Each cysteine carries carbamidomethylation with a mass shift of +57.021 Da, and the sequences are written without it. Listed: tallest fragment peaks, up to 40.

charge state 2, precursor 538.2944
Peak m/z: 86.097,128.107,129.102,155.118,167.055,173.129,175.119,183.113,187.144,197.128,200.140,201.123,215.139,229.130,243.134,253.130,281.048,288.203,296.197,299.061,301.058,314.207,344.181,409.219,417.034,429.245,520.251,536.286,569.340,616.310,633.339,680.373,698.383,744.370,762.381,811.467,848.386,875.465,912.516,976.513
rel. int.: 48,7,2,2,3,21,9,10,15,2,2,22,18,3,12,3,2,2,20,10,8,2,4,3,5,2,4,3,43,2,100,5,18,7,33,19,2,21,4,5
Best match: VTIEPTM[Oxidation]LR 0.99
Calculated mass: 1074.5743 Da; Mass error: -0.1 ppm; Share of listed intensity explained: 88%; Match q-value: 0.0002; Organism: Candidatus Nitrosocaldus
Annotated peaks: {"633.34": "y5", "86.10": "imm(L/I)", "569.34": "y5-CH4SO", "762.38": "y6", "201.12": "b2", "875.47": "y7", "173.13": "a2", "296.20": "b3-H2O", "811.47": "y7-CH4SO", "215.14": "TI internal", "698.38": "y6-CH4SO", "187.14": "TI-CO internal", "243.13": "IE internal", "183.11": "b2-H2O", "175.12": "y1", "744.37": "y6-H2O", "976.51": "y8", "344.18": "TIE internal", "912.52": "y8-CH4SO", "536.29": "y4", "197.13": "TI-H2O internal", "314.21": "b3", "616.31": "y5-NH3", "288.20": "y2"}

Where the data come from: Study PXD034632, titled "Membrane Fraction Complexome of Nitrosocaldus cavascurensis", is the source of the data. The sample derives from Candidatus Nitrosocaldus cavascurensis. Recorded for this sample: material: cell membrane fraction; medium: freshwater medium with 1 mM ammonium chloride and 1 mM pyruvate; setting: bioreactor batch culture at 68 °C, pH 7.0; extract: n-dodecyl-beta-D-maltoside solubilized membrane proteins, blue-native PAGE gel bands. Proteins were subjected to digestion with trypsin. Note that the instrument was Q Exactive HF. The peak lists were processed by MaxQuant, which moves fragments of known charge to their 1+ m/z.